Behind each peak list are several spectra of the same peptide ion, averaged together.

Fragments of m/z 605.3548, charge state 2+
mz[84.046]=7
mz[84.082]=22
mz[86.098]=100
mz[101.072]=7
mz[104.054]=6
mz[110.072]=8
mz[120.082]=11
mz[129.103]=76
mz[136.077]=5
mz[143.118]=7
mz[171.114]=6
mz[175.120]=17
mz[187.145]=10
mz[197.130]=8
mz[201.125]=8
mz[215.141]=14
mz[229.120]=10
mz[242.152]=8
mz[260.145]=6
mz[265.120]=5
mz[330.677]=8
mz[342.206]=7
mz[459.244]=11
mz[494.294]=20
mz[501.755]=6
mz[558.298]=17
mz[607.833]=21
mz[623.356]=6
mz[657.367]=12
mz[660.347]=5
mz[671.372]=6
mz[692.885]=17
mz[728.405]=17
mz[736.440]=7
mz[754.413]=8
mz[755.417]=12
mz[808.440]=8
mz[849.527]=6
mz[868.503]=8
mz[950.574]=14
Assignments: 84.082 -> imm(K-NH3); 86.098 -> imm(L/I); 104.054 -> imm(M); 120.082 -> imm(F); 175.120 -> y1+; 260.145 -> b2+; 623.356 -> y5+; 736.440 -> y6+; 849.527 -> y7+; 950.574 -> y8+
Proposed sequence: MKTLILFSTR [99%]
Molecular formula: C55H96N14O14S
Calculated mass: 1208.6951 Da
Matched intensity: 35%
From protein: Protoporphyrinogen IX dehydrogenase [quinone] (hemG, P0ACB4)
Residues: 1-10
Species: Escherichia coli

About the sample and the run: The specimen is from Escherichia coli. Fragmentation = HCD.